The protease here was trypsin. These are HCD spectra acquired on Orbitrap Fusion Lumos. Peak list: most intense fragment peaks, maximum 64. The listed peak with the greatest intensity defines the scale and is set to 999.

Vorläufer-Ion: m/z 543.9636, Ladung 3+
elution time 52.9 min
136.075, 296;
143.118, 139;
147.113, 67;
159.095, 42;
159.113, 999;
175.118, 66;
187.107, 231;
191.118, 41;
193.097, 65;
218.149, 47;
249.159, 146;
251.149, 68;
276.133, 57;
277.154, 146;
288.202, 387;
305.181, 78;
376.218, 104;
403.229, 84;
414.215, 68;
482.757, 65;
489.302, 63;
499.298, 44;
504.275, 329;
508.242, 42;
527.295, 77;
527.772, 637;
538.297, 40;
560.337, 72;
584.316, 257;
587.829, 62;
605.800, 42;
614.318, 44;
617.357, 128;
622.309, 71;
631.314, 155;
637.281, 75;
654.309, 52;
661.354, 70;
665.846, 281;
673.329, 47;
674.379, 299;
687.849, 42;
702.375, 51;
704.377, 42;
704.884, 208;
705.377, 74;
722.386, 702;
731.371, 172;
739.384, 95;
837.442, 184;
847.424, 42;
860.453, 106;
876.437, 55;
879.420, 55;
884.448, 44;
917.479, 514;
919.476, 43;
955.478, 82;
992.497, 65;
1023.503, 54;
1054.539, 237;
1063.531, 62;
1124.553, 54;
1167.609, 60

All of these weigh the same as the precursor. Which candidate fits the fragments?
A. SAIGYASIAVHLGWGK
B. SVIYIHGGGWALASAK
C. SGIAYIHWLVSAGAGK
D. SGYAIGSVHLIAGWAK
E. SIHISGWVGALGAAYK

Candidate B.

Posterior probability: 99%
Peaks accounted for:
| m/z | ion |
|---|---|
| 147.113 | y1 |
| 218.149 | y2 |
| 305.181 | y3 |
| 376.218 | y4 |
| 489.302 | y5 |
| 560.337 | y6 |
| 860.453 | y9 |
| 917.479 | y10 |
| 1054.539 | y11 |
| 527.772 | y11²⁺ |
| 1167.609 | y12 |
| 584.316 | y12²⁺ |
| 665.846 | y13²⁺ |
| 722.386 | y14²⁺ |
| 187.107 | b2 |
| 884.448 | b9 |
| 159.113 | a2 |
| 249.159 | int(IY-CO) |
| 251.149 | int(IH) |
| 277.154 | int(IY) |
| 414.215 | int(YIH) |
| 527.295 | int(IYIH) |
| 136.075 | immonium Y |